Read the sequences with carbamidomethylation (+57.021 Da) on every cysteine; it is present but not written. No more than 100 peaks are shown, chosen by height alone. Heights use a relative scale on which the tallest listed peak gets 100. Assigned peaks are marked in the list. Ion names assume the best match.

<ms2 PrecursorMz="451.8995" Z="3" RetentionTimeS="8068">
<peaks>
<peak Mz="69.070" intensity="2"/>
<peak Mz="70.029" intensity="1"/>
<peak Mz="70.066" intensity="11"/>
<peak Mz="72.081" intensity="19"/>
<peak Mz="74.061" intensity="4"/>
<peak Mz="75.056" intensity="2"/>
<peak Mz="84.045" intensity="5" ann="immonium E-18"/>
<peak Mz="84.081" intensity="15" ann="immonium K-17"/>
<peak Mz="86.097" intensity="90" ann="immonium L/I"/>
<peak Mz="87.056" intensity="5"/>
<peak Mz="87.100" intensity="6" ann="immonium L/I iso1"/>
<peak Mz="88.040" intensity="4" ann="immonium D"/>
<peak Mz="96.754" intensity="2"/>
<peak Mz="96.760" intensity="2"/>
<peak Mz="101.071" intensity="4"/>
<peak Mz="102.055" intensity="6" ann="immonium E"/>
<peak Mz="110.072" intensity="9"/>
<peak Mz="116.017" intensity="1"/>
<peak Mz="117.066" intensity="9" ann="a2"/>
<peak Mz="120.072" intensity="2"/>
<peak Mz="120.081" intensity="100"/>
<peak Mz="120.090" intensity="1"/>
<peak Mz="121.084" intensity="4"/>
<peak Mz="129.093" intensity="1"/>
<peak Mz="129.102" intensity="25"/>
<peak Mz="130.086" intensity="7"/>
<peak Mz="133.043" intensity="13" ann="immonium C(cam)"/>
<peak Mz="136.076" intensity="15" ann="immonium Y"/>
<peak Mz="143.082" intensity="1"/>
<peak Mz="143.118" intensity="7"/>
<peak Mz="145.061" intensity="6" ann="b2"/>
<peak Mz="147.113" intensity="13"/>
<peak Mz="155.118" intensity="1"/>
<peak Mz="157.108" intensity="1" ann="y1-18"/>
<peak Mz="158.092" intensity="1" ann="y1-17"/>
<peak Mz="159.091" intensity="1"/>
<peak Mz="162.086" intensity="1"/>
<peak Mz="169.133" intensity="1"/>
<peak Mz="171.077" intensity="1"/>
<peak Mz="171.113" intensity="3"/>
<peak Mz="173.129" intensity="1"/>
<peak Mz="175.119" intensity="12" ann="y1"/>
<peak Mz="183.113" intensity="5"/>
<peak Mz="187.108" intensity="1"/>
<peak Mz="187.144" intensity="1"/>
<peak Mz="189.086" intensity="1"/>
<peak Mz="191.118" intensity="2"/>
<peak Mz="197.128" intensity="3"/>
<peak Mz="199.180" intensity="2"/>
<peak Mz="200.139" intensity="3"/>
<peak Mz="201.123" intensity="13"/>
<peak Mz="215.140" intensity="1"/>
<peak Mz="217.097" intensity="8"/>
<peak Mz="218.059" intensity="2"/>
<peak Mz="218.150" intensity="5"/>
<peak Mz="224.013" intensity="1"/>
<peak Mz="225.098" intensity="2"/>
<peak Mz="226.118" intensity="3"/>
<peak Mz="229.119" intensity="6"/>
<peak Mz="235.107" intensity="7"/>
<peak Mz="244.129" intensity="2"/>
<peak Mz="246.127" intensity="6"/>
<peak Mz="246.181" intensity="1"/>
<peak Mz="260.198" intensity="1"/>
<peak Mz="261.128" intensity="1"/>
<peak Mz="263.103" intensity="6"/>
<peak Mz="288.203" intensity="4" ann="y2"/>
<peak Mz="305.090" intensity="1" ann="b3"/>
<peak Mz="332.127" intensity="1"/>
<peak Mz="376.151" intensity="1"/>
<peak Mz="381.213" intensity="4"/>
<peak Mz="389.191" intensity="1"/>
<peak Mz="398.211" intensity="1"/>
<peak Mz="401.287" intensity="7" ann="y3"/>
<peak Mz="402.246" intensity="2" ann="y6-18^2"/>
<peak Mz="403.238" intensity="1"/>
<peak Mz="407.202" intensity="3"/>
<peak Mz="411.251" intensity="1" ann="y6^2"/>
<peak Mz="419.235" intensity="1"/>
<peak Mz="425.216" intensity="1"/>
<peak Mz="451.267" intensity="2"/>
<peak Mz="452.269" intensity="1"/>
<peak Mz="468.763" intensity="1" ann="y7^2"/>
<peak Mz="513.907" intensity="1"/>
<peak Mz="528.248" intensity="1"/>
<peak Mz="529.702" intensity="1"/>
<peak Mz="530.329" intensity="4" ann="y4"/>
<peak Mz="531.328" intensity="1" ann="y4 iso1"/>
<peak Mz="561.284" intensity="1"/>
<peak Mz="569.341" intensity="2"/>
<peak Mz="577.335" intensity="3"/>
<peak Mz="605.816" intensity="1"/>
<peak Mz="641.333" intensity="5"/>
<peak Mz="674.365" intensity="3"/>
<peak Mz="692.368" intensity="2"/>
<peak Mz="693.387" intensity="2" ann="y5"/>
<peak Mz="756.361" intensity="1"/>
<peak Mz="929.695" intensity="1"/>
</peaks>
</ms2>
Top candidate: SGCLDKYELLR - very strong
Formula: C58H96N16O19S
Precursor error: +0.6 ppm
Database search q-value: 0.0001
Source protein: EF-hand domain-containing family member C2 (TRIADDRAFT_56103, B3RTZ8)
Residues: 646-656
Measured neutral mass: 1352.677 Da

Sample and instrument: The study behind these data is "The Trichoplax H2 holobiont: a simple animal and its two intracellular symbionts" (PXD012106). Organism: Trichoplax sp. H2. Recorded for this sample: material: whole animals. The digest was prepared with trypsin. Spectra were recorded on Q Exactive using HCD fragmentation.